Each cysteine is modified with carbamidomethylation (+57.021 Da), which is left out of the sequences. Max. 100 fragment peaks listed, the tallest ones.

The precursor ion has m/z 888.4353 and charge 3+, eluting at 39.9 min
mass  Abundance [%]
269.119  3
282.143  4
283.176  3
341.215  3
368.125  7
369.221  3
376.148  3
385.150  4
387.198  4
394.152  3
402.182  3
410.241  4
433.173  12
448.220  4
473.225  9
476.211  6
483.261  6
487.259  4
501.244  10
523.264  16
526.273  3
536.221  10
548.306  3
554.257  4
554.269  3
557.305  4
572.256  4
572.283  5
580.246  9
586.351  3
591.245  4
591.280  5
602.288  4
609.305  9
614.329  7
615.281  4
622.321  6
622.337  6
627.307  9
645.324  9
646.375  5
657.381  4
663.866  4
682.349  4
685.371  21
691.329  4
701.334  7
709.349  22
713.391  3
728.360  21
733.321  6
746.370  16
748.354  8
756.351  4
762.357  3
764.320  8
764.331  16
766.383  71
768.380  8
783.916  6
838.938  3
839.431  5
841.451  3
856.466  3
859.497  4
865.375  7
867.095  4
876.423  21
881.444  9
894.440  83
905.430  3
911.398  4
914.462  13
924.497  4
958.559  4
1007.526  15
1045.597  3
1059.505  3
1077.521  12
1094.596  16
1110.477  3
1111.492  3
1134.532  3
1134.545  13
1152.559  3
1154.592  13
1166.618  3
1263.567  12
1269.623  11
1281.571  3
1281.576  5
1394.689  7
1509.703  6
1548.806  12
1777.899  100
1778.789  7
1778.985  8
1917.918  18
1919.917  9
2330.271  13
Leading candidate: IGGTASGTTPAYGM[+15.9949]IDFIQGSVNYAR
Probability: 99%
Competing matches: none found
Modified residues: oxidation on M14
Backbone bonds with an ion: 15 of 25
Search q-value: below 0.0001
Species: Caulobacter vibrioides
Precursor neutral mass: 2662.284 Da
Assigned peaks: y8 at 894.440 | y7 at 766.383 | y6 at 709.349 | b9-H2O at 728.360 | y8-H2O at 876.423 | y17 at 1917.918 | b9 at 746.370 | y4 at 523.264 | y9 at 1007.526 | y10 at 1154.592 | b13 at 1134.545 | b11 at 914.462 | b12 at 1077.521 | b14-H2O at 1263.567 | internal GM[+15.9949]ID at 433.173 | y11 at 1269.623 | internal PAYGM[+15.9949] at 536.221 | b8-H2O at 627.307 | b8 at 645.324 | b15 at 1394.689 | internal YGM[+15.9949] at 368.125 | b16 at 1509.703 | y5 at 622.337 | b14 at 1281.576 | b6 at 487.259 | internal VNYA at 448.220 | parent-CH4SO+++ at 867.095 | b12-H2O at 1059.505

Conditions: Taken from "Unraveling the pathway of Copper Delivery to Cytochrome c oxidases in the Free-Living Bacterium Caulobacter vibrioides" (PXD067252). The sample is from Caulobacter vibrioides NA1000. Recorded for this sample: strain: NA1000; material: whole cells. Digestion protease: trypsin. Recorded on timsTOF Pro.